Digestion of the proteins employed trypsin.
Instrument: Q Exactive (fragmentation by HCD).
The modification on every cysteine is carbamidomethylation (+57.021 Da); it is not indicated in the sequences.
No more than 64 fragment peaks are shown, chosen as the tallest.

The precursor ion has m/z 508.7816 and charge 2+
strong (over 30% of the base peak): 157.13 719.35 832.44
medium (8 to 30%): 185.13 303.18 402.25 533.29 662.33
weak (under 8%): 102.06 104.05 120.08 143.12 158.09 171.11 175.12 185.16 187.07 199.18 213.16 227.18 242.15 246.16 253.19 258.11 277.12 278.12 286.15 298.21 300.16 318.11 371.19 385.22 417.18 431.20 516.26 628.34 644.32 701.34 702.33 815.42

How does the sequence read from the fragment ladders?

With a charge of 2+, the precursor at m/z 508.7816 amounts to 1015.549 Da as a neutral molecule.

Starting from water plus a proton (19.018), the y series reads from the C-terminus:
y1 175.12: +156.10 = R
y2 246.16: +71.04 = A
y3 303.18: +57.02 = G
y4 402.25: +99.07 = V
y5 533.29: +131.04 = M
y6 662.33: +129.04 = E
y7 719.35: +57.02 = G
y8 832.44: +113.09 = L/I
MH+ - last y ion: 184.12 = a gap that fits A + L/I (order open)

Series: b; read from: N-terminus; start: a proton (1.007):
b2 185.13: +184.12 = a gap that fits A + L/I (order open)
b3 298.21: +113.08 = L/I

That gives <gap 184.12>LGEMVGAR; these steps do not settle the rest. Each L may be isoleucine.

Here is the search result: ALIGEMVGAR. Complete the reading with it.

Gap 184.12 -> AL (184.121)
Peptide mass: 1015.548 Da (calculated).

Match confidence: very strong, 99%
Peak assignments:
719.35,y7
157.13,a2
832.44,y8
185.13,b2
533.29,y5
662.33,y6
303.18,y3
402.25,y4
175.12,y1
318.11,internal-GEM
171.11,internal-IG
300.16,internal-IGE
199.18,internal-LI-28
286.15,y3-17
385.22,y4-17
701.34,y7-18
702.33,y7-17
417.18,internal-GEMV
158.09,y1-17
187.07,internal-GE
431.20,internal-IGEM
644.32,y6-18
516.26,y5-17
104.05,M immonium
143.12,internal-IG-28
298.21,b3
246.16,y2
815.42,y8-17
227.18,internal-LI
102.06,E immonium